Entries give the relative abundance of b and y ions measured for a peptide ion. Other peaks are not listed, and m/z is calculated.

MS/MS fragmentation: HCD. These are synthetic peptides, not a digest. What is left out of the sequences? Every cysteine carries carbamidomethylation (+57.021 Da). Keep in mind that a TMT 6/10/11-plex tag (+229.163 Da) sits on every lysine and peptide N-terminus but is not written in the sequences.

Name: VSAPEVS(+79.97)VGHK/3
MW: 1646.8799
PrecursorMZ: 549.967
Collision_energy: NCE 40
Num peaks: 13
257.1710 53 y2^2
285.6817 26 y3^2
329.2386 22 b1
335.2159 5 y4^2
376.2757 99 y1
416.2707 26 b2
487.3078 100 b3
513.3347 30 y2
570.3561 67 y3
584.3605 4 b4
669.4245 4 y4
713.4031 67 b5
812.4716 5 b6

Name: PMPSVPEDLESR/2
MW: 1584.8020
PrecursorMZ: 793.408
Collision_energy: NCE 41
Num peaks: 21
175.1190 41 y1
262.1510 64 y2
327.2230 10 b1
391.1936 9 y3
458.2635 52 b2
504.2776 100 y4
555.3162 3 b3
619.3046 23 y5
630.3005 11 y11^2
642.3483 39 b4
741.4167 49 b5
748.3472 4 y6
845.4000 40 y7
944.4683 9 y8
967.5120 4 b7
1031.5004 9 y9
1082.5389 31 b8
1128.5531 64 y10
1195.6230 4 b9
1259.5936 13 y11
1324.6656 4 b10

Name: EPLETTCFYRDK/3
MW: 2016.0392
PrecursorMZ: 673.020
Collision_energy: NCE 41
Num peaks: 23
359.2128 100 b1
376.2757 80 y1
405.7372 4 y4^2
456.2656 21 b2
479.2714 4 y5^2
491.3027 32 y2
569.3496 30 b3
609.8105 4 y7^2
660.3344 13 y8^2
698.3922 50 b4
724.8557 8 y9^2
781.3978 17 y10^2
799.4399 13 b5
821.3926 15 b11^2
829.9241 88 y11^2
900.4876 8 b6
1060.5182 9 b7
1117.5662 6 y6
1207.5867 8 b8
1218.6139 7 y7
1319.6615 14 y8
1448.7041 6 y9
1561.7882 6 y10

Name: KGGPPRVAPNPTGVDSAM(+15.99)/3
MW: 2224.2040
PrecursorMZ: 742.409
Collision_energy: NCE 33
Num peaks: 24
166.0532 100 y1
237.0903 45 y2
294.2177 2 b1^2
322.7284 1 b2^2
324.1224 12 y3
351.2392 4 b3^2
439.1493 8 y4
526.3425 4 b6^2
538.2177 2 y5
575.8767 2 b7^2
595.2392 3 y6
611.3953 11 b8^2
644.4496 1 b2
659.9216 2 b9^2
701.4710 2 b3
716.9431 54 b10^2
765.4695 2 b11^2
793.3397 4 y8
815.9933 16 b12^2
844.5040 32 b13^2
894.0383 17 b14^2
951.5517 41 b15^2
995.0677 19 b16^2
1030.5863 11 b17^2

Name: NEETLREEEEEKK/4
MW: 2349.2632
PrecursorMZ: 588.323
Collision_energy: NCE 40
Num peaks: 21
344.2131 29 b1
367.2704 23 y2^2
376.2757 100 y1
431.7917 27 y3^2
473.2557 65 b2
486.7692 24 b6^2
496.3130 39 y4^2
549.9821 8 y9^3
551.2905 10 b7^2
560.8344 40 y5^2
583.6647 37 y10^3
602.2983 80 b3
615.8118 12 b8^2
625.3557 37 y6^2
626.6789 12 y11^3
669.6931 9 y12^3
680.3331 21 b9^2
689.8770 56 y7^2
703.3460 63 b4
809.3757 15 b11^2
816.4301 29 b5

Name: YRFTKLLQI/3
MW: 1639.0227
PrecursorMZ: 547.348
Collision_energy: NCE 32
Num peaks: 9
132.1019 35 y1
260.1605 42 y2
275.1710 39 b2^2
373.2445 10 y3
577.8580 19 b5^2
624.4055 13 y8^2
634.4000 45 b6^2
690.9420 100 b7^2
754.9713 52 b8^2

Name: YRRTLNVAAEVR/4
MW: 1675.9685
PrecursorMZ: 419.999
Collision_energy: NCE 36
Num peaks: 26
175.1190 58 y1
235.8168 3 b3^3
237.6372 2 y4^2
269.4993 5 b4^3
274.1874 56 y2
307.1940 2 b5^3
345.2083 72 b6^3
353.2215 3 b3^2
378.2311 20 b7^3
393.2336 2 b1
401.9102 21 b8^3
403.2299 37 y3
403.7454 2 b4^2
425.5892 9 b9^3
460.2874 8 b5^2
468.6034 6 b10^3
474.2671 100 y4
517.3088 80 b6^2
545.3042 51 y5
549.3347 2 b2
566.8431 14 b7^2
602.3616 12 b8^2
637.8802 8 b9^2
644.3726 5 y6
702.4015 5 b10^2
758.4155 2 y7

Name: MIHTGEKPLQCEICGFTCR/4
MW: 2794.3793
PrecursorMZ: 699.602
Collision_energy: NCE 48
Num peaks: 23
175.1190 30 y1
306.1805 22 b3^2
335.1496 10 y2
356.7043 10 b4^2
361.2107 100 b1
385.2151 11 b5^2
419.2459 12 b7^3
436.1973 9 y3
449.7363 9 b6^2
451.5969 4 b8^3
474.2948 90 b2
489.2916 3 b9^3
583.2657 7 y4
611.3537 20 b3
628.3653 19 b7^2
640.2872 24 y5
712.4014 6 b4
733.4337 2 b9^2
769.4228 4 b5
800.3178 25 y6
898.4654 9 b6
913.4019 9 y7
1042.4445 2 y8

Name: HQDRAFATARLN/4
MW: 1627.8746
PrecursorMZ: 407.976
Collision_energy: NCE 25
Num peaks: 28
133.0608 6 y1
184.1182 28 b1^2
246.1448 2 y2
248.1475 3 b2^2
256.1434 3 b4^3
279.8225 9 b5^3
287.6690 12 y5^2
305.6609 2 b3^2
328.8453 29 b6^3
352.5243 31 b7^3
367.2291 22 b1
383.7115 5 b4^2
386.2069 7 b8^3
402.2459 21 y3
409.8859 7 b9^3
419.2301 21 b5^2
461.9196 20 b10^3
473.2831 76 y4
492.7643 94 b6^2
499.6143 4 b11^3
528.2828 100 b7^2
567.8044 9 y10^2
574.3307 53 y5
578.8067 15 b8^2
610.3146 4 b3
614.3253 3 b9^2
631.8336 18 y11^2
645.3679 9 y6

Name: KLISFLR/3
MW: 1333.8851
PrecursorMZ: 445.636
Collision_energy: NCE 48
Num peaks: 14
175.1190 100 y1
288.2030 9 y2
294.2177 38 b1^2
350.7597 59 b2^2
407.3018 46 b3^2
435.2714 5 y3
450.8178 26 b4^2
522.3035 13 y4
524.3520 1 b5^2
587.4281 6 b1
635.3875 7 y5
700.5121 4 b2
748.4716 6 y6
813.5963 1 b3

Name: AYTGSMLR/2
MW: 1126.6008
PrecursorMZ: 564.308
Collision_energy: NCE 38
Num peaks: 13
175.1190 100 y1
288.2030 5 y2
301.2073 25 b1
419.2435 4 y3
464.2707 12 b2
563.2970 11 y5
565.3184 25 b3
622.3398 20 b4
664.3447 10 y6
709.3718 63 b5
827.4080 20 y7
840.4123 44 b6
953.4964 17 b7

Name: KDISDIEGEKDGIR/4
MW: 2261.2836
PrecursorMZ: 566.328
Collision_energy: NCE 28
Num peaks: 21
175.1190 13 y1
288.2030 2 y2
294.2177 4 b1^2
345.2245 52 y3
351.7312 42 b2^2
408.2732 10 b3^2
409.2583 8 y5^2
451.7892 3 b4^2
502.2903 18 y7^2
509.3027 44 b5^2
601.6871 4 b10^3
623.3536 28 y9^2
630.3660 17 b7^2
640.0294 100 b11^3
659.0366 11 b12^3
680.8671 1 y10^2
696.7313 15 b13^3
723.3980 4 b9^2
724.3831 8 y11^2
780.9252 15 y12^2
838.4387 2 y13^2

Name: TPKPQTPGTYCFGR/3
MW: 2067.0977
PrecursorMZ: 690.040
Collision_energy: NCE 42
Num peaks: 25
175.1190 45 y1
232.1404 20 y2
331.2179 100 b1
379.2088 14 y3
393.2679 46 b3^2
441.7943 3 b4^2
479.2160 6 y8^2
505.8236 36 b5^2
539.2395 10 y4
556.3474 27 b6^2
633.3845 10 b8^2
683.9084 11 b9^2
702.3028 9 y5
765.4401 3 b10^2
785.5286 4 b3
803.3505 5 y6
820.9244 4 y12^2
860.3719 11 y7
869.4508 15 y13^2
947.5003 1 b13^2
957.4247 48 y8
1010.6399 2 b5
1058.4724 10 y9
1186.5310 3 y10
1283.5837 41 y11